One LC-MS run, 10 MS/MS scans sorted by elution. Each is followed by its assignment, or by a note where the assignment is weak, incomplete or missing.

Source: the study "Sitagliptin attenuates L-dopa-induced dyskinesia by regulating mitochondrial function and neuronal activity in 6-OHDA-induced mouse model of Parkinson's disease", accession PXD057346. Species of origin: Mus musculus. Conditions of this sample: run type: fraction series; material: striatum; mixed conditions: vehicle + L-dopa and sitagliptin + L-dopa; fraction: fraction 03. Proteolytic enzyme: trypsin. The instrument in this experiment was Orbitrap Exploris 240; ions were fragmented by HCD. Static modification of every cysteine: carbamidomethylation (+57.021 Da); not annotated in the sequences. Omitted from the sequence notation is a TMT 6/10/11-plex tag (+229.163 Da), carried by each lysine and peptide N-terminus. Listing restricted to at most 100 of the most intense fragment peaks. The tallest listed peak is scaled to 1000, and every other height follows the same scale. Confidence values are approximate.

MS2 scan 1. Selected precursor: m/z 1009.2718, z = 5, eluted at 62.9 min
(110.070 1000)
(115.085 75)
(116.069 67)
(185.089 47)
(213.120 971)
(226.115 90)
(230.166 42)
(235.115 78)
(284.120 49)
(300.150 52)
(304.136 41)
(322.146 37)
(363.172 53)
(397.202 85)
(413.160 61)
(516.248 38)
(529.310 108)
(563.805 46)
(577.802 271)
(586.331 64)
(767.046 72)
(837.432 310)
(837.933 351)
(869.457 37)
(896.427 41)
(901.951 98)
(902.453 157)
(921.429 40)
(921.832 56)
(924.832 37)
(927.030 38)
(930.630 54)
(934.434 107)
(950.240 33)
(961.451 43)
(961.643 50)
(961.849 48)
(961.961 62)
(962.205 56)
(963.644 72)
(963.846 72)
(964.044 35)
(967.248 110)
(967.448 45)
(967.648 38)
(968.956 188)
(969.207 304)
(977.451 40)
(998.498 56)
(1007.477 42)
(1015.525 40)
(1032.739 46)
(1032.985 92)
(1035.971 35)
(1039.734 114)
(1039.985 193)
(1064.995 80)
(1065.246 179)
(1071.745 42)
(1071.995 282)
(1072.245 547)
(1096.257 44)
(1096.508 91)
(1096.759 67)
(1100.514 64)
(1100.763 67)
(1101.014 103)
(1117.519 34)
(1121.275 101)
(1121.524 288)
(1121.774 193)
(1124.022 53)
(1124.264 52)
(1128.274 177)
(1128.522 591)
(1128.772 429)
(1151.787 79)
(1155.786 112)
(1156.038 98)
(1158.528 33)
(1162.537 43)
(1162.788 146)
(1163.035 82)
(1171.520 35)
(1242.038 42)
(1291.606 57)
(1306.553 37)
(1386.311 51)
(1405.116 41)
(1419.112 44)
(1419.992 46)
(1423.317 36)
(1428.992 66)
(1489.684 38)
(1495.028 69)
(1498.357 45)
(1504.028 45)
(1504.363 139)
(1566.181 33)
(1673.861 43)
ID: unknown

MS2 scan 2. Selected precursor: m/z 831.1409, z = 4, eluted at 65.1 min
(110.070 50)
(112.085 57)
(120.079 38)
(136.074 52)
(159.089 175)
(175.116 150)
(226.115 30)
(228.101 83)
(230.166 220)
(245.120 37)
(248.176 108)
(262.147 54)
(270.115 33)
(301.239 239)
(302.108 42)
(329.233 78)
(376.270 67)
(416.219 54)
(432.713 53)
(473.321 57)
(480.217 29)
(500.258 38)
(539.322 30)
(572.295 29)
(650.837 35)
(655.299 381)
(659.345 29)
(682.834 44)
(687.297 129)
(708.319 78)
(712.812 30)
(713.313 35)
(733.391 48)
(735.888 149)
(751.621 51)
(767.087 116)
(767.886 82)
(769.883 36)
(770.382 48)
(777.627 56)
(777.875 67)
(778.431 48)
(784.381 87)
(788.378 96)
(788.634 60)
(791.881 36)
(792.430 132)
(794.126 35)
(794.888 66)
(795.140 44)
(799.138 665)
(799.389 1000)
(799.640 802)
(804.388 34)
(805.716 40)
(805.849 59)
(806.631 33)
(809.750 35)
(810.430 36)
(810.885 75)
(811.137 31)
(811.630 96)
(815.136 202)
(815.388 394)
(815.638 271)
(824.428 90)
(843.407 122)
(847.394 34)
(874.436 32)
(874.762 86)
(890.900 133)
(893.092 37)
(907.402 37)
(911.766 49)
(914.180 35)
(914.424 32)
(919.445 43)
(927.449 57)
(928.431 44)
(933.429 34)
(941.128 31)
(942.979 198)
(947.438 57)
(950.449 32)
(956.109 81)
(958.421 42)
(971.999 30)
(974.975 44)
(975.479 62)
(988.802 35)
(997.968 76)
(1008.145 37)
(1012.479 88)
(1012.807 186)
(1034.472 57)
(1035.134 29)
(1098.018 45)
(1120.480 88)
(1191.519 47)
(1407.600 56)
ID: VM(ox)CVGDRTVTLGIWDTAGSERYEAM(ox)SR
P(correct): 90%
Bonds covered: 9 of 26
Species: Mus musculus
Peak assignments:
- 112.085: immonium R-17
- 136.074: immonium Y
- 159.089: immonium W
- 175.116: y1
- 230.166: tag ion
- 245.120: y2-17
- 262.147: y2
- 301.239: a1
- 329.233: b1
- 416.219: y4-64
- 480.217: y4
- 572.295: b3-64
- 655.299: y12-64^2
- 682.834: b10^2
- 687.297: y12^2
- 708.319: y6-64
- 767.886: b12^2
- 805.716: y21^3
- 815.136: p-64^4
- 815.388: p-64^4 isotope
- 815.638: p-64^4 2nd isotope
- 824.428: b13^2
- 843.407: b6-64
- 907.402: b6
- 974.975: b15^2
- 975.479: b15^2 isotope

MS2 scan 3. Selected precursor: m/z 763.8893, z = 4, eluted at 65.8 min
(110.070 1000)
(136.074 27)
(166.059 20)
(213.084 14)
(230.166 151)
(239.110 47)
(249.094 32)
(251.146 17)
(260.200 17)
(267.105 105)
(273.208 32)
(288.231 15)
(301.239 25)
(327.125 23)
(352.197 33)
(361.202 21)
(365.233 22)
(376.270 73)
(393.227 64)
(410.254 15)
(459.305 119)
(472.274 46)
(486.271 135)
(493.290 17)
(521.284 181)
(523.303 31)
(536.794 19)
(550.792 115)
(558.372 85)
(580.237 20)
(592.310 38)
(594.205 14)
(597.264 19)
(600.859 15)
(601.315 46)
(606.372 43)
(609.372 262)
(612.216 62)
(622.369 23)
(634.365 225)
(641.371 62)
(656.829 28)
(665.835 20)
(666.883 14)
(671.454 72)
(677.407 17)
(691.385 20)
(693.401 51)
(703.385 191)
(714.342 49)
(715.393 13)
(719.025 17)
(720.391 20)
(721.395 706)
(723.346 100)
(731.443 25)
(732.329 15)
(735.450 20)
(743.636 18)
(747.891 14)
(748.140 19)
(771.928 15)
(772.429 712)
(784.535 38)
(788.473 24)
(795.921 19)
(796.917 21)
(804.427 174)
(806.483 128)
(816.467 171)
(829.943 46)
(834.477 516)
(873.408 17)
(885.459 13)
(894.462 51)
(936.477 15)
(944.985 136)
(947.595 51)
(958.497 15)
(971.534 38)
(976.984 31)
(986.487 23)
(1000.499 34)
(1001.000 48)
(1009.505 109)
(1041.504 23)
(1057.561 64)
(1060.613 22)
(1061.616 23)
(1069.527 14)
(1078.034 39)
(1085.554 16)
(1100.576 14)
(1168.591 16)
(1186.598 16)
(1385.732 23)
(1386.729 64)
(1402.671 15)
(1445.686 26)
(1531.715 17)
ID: YQLSIHETEDPNDNRYLLVM(ox)K
P(correct): 99%
Bonds covered: 15 of 20
Species: Mus musculus
Peak assignments:
- 110.070: immonium H
- 136.074: immonium Y
- 213.084: internal DP
- 230.166: tag ion
- 239.110: internal HE-28
- 249.094: internal HE-18
- 251.146: internal IH
- 267.105: internal HE
- 327.125: internal DPN
- 365.233: a1
- 376.270: y1
- 393.227: b1
- 459.305: y2-64
- 486.271: b6^2
- 493.290: a2
- 521.284: b2
- 523.303: y2
- 550.792: b7^2
- 558.372: y3-64
- 592.310: b8-18^2
- 597.264: internal PNDNR
- 601.315: b8^2
- 606.372: a3
- 609.372: y8-64^2
- 622.369: y3
- 634.365: b3
- 641.371: y8^2
- 656.829: b9-18^2
- 665.835: b9^2
- 671.454: y4-64
- 693.401: a4
- 703.385: b4-18
- 714.342: b10-18^2
- 721.395: b4
- 723.346: b10^2
- 735.450: y4
- 747.891: p-64^4
- 748.140: p-64^4 isotope
- 772.429: y11-64^2
- 784.535: y5-64
- 795.921: y11-17^2
- 804.427: y11^2
- 806.483: a5
- 816.467: b5-18
- 834.477: b5
- 944.985: y14-64^2
- 947.595: y6-64
- 971.534: b6
- 976.984: y14^2
- 1009.505: y15-64^2
- 1041.504: y15^2
- 1100.576: b7
- 1445.686: b10

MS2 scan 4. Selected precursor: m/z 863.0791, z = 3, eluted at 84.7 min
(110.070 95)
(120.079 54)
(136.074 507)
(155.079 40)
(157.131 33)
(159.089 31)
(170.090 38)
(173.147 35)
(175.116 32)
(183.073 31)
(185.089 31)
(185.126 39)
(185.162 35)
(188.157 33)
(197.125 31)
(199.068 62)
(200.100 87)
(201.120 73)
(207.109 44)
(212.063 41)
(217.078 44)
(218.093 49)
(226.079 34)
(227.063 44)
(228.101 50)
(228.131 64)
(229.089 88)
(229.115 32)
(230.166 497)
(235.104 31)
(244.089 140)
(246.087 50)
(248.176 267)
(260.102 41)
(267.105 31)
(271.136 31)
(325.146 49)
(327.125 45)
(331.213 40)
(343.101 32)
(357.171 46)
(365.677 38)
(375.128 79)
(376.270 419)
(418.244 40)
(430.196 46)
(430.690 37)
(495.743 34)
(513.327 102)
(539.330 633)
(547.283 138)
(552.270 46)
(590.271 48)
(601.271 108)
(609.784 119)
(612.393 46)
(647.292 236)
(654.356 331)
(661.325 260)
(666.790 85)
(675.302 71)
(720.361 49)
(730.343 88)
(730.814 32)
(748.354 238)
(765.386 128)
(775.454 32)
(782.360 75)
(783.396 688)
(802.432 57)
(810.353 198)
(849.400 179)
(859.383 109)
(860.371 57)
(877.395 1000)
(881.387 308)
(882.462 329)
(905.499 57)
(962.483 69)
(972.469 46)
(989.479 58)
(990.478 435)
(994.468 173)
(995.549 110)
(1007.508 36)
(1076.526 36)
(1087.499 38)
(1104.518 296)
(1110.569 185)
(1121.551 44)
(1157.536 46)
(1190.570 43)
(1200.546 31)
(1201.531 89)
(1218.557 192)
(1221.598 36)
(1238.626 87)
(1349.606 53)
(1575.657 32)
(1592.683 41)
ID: not identified

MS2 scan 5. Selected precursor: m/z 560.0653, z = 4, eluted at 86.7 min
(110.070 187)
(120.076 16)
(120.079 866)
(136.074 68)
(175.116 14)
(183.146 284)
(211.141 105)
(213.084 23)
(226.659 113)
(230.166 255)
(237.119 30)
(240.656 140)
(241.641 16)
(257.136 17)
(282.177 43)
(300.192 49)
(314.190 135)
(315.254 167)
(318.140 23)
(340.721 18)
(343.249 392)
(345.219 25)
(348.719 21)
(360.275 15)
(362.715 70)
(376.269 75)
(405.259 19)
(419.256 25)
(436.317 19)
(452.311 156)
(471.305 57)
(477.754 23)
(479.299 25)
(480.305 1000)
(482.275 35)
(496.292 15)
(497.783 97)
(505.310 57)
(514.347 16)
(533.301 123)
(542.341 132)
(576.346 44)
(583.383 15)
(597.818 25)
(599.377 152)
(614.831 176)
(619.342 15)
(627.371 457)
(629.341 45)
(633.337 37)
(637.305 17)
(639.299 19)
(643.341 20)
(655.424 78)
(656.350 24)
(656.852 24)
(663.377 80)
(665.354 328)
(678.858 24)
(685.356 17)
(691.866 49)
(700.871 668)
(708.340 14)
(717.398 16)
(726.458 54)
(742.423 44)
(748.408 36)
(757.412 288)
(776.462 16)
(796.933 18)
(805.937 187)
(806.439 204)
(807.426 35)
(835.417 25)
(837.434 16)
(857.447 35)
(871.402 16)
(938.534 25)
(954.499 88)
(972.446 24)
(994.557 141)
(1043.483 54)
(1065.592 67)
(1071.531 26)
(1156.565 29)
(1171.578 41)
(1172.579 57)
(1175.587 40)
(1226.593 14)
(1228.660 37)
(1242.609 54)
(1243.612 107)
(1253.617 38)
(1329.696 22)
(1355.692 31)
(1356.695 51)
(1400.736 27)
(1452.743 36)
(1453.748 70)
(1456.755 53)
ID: unassigned

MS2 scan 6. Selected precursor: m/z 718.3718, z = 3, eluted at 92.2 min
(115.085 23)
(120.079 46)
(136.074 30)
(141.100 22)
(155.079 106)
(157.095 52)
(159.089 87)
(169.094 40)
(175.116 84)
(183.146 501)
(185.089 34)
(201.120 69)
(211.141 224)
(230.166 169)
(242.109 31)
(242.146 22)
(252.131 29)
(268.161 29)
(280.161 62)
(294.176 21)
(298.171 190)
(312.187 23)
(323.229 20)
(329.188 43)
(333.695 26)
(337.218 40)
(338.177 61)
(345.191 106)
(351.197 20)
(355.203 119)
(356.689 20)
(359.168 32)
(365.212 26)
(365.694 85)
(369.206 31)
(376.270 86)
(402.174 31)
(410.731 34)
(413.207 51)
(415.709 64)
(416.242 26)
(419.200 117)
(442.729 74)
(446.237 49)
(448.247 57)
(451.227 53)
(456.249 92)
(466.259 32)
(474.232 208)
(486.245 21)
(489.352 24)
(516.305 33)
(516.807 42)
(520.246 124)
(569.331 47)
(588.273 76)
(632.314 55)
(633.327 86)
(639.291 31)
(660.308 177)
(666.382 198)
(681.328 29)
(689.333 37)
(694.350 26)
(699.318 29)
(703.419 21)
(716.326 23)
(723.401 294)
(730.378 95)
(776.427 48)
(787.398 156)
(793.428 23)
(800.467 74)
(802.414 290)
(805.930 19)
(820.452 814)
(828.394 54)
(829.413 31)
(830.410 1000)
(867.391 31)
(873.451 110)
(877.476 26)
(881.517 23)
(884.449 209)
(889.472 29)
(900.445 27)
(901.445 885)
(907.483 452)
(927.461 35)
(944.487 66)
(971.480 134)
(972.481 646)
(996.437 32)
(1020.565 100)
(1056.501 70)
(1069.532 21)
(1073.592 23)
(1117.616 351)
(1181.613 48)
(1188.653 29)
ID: DEWGLAAPISPGPLTPM(ox)R
P(correct): 99%
Bonds covered: 15 of 17
Species: Mus musculus
Peak assignments:
- 141.100: internal AP-28
- 155.079: internal PG
- 157.095: internal SP-28
- 159.089: immonium W
- 169.094: internal AP
- 175.116: y1
- 183.146: internal PI-28
- 185.089: internal SP
- 201.120: internal IS
- 211.141: internal PI
- 230.166: tag ion
- 242.109: internal SPG
- 242.146: internal GLA
- 252.131: internal PGP
- 268.161: internal GPL
- 280.161: internal PIS-18
- 294.176: internal PLT-18
- 298.171: internal PIS
- 312.187: internal PLT
- 333.695: y6-64^2
- 345.191: b1
- 355.203: y3-64
- 356.689: y6-18^2
- 365.212: internal PGPL
- 365.694: y6^2
- 369.206: internal APIS
- 402.174: y3-17
- 410.731: y8-64^2
- 419.200: y3
- 442.729: y8^2
- 446.237: a2
- 456.249: y4-64
- 466.259: internal PGPLT
- 474.232: b2
- 486.245: y9^2
- 520.246: y4
- 569.331: y5-64
- 632.314: a3
- 633.327: y5
- 660.308: b3
- 666.382: y6-64
- 699.318: b4-18
- 723.401: y7-64
- 730.378: y6
- 787.398: y7
- 802.414: a5
- 820.452: y8-64
- 830.410: b5
- 873.451: a6
- 884.449: y8
- 901.445: b6
- 907.483: y9-64
- 944.487: a7
- 971.480: y9
- 972.481: b7
- 1020.565: y10-64
- 1069.532: b8
- 1117.616: y11-64
- 1181.613: y11
- 1188.653: y12-64

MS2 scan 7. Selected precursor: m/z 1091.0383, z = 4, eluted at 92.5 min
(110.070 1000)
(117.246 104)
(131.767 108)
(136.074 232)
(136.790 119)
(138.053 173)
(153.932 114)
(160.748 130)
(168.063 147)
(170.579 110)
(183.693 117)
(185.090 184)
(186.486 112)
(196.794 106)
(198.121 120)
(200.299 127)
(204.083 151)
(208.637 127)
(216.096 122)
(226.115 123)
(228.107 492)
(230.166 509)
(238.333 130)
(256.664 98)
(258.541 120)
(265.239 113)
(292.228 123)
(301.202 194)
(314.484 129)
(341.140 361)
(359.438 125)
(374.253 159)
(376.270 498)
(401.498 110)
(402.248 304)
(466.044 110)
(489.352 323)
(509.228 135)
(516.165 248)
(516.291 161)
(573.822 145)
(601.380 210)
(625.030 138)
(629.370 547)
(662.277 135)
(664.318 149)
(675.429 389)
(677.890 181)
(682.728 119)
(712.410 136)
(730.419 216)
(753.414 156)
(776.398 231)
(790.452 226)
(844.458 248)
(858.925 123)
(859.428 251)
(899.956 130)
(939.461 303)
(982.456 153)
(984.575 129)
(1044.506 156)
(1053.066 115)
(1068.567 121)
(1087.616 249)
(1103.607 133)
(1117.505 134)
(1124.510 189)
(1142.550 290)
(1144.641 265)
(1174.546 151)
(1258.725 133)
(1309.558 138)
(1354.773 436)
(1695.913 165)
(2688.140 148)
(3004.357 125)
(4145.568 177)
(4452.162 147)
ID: no peptide assigned

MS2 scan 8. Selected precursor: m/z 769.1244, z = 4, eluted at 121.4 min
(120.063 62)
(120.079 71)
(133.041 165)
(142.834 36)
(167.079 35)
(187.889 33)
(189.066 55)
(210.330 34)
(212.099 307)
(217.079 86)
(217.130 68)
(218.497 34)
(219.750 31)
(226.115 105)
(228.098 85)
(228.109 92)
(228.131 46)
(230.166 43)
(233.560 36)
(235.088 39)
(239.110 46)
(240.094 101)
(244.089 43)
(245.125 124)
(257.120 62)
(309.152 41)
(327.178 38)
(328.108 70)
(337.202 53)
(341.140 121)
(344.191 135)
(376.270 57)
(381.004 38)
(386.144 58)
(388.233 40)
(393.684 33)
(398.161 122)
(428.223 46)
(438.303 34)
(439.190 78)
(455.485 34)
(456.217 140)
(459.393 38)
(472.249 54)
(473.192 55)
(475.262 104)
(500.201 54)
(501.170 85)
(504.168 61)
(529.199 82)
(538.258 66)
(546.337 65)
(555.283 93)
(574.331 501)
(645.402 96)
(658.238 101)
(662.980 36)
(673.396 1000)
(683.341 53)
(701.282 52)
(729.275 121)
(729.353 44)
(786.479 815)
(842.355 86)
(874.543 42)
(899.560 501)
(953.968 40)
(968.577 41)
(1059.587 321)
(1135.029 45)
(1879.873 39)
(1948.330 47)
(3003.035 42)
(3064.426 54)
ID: GTSVVLICPQDGMEAIPNPFVQQQDT
P(correct): 90%
Bonds covered: 9 of 25
Species: Mus musculus
Peak assignments:
- 120.063: y1
- 120.079: immonium F
- 133.041: immonium C(cam)
- 189.066: internal GM
- 212.099: internal PN
- 217.079: y2-18
- 217.130: internal PF-28
- 226.115: internal PQ
- 228.131: internal VQ
- 230.166: tag ion
- 235.088: y2
- 244.089: internal QD
- 245.125: internal PF
- 257.120: internal QQ
- 309.152: internal PNP
- 341.140: internal PQD
- 344.191: internal PFV
- 386.144: internal CPQ
- 388.233: b2
- 398.161: internal PQDG
- 456.217: internal PNPF
- 472.249: internal PFVQ
- 473.192: y4-18
- 475.262: b3
- 500.201: internal QQQD
- 501.170: internal CPQD
- 529.199: internal PQDGM
- 546.337: a4
- 555.283: internal PNPFV
- 574.331: b4
- 645.402: a5
- 658.238: internal PQDGME
- 673.396: b5
- 683.341: internal PNPFVQ
- 786.479: b6
- 899.560: b7
- 1059.587: b8

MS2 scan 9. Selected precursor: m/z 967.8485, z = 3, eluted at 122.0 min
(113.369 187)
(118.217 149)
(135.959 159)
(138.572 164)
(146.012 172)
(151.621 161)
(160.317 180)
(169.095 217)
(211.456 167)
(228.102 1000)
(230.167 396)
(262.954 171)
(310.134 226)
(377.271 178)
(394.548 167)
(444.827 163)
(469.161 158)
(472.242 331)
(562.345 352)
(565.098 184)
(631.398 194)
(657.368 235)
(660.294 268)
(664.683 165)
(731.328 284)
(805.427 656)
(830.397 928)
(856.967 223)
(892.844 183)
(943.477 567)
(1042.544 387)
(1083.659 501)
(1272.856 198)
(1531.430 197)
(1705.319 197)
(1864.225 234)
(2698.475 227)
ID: unidentified

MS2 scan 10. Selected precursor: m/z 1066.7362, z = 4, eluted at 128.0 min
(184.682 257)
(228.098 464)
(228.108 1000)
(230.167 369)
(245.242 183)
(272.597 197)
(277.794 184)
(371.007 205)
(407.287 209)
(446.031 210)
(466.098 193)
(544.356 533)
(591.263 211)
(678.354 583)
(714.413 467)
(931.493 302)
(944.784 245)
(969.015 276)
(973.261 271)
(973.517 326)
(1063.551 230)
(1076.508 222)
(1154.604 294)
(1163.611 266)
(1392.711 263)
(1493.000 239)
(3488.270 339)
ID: none found